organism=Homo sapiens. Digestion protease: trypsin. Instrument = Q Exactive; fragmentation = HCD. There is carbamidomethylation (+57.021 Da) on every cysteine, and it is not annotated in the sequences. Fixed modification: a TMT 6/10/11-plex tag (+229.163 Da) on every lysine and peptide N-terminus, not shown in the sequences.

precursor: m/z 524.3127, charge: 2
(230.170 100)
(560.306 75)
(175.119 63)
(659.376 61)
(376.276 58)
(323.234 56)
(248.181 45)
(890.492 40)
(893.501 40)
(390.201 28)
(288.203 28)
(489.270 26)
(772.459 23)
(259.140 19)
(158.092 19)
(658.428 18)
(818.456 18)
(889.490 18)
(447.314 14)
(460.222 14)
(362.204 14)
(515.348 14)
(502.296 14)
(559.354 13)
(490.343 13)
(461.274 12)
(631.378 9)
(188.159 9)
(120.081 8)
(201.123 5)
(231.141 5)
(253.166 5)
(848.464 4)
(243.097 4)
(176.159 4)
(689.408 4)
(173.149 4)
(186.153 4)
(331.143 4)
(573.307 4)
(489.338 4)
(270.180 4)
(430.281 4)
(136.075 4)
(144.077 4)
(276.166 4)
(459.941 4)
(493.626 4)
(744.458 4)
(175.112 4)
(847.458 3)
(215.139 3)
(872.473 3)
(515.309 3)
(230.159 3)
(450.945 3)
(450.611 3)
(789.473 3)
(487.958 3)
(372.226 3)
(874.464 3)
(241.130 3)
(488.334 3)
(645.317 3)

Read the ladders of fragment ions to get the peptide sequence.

A neutral mass of 1046.611 Da follows from the precursor at m/z 524.3127 with charge 2+.

y ladder as read from the C-terminus, with water plus a proton (19.018) as the base:
y1 175.119: +156.101 = R
y2 276.166: +101.047 = T
y 559.354: +283.188 = residues left unassigned
y 658.428: +99.074 = V
MH+ exceeds the last y ion by 389.19, corresponding to C(+57.02) with the terminal +229.16

b ladder, read from the N-terminal end, beginning with a proton (1.007):
b1 390.201: +389.194 = C(+57.02) with the terminal +229.16
b2 489.270: +99.069 = V
b3 560.306: +71.036 = A
b4 659.376: +99.070 = V
b5 772.459: +113.083 = L/I
What is left from the last b ion to MH+ less water: 257.15 = maybe R + T; order not shown

So the match is CVAVLTR, and its mass works out to 1046.611 Da. The masses do not tell L from I, so that choice is not read from the ladders.

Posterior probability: 98%
Fragment matches:
ion	m/z
whole tag	230.170
b3	560.306
y1	175.119
b4	659.376
b1	390.201
b2	489.270
b5	772.459
y2-NH3	259.140
y1-NH3	158.092
y6	658.428
a1	362.204
y5	559.354
a2	461.274
a4	631.378
internal VAV	270.180
y2	276.166
precursor-H2O++	515.309
y3-NH3	372.226